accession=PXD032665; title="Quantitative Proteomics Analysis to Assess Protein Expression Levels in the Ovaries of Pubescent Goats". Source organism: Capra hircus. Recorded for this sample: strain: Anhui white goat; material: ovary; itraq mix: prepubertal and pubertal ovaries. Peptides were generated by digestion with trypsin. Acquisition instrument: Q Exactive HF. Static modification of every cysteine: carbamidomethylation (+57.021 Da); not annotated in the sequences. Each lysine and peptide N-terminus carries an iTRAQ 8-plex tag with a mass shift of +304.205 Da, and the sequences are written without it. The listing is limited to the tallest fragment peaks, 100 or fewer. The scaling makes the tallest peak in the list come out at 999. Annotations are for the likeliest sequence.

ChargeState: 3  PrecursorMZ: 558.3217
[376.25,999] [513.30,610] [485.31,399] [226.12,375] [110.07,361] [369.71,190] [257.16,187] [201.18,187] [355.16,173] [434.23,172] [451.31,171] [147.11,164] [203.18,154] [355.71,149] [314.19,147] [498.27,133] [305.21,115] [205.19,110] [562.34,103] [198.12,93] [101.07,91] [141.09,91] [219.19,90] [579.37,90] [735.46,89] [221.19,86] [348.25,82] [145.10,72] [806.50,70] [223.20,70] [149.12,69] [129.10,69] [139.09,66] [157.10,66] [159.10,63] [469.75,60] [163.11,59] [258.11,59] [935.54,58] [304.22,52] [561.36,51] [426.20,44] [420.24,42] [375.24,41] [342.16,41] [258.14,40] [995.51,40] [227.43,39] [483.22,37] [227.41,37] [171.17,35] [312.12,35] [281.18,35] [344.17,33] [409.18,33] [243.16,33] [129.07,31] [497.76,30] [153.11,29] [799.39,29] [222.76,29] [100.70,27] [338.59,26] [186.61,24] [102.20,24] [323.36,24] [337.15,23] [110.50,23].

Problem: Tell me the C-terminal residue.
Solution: Lysine, written K.

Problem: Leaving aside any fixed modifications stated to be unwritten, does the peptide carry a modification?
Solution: No, none to report.

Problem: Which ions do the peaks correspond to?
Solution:
451.31 y_1
579.37 y_2
735.46 y_4
806.50 y_5
935.54 y_6
376.25 b_1
513.30 b_2
257.16 b_2 2+
369.71 b_4 2+
434.23 b_5 2+
469.75 b_6 2+
995.51 b_7
498.27 b_7 2+
562.34 y_2-NH3
348.25 a_1
485.31 a_2
129.07 AG internal
129.10 GV-CO internal
157.10 GV internal
198.12 PQ-CO internal
226.12 PQ internal
355.16 PQE internal
483.22 PQEAG internal
101.07 immonium Q
110.07 immonium H
305.21 cleaved tag

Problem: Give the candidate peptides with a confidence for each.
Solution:
1. AHPQEAGVQK - 99%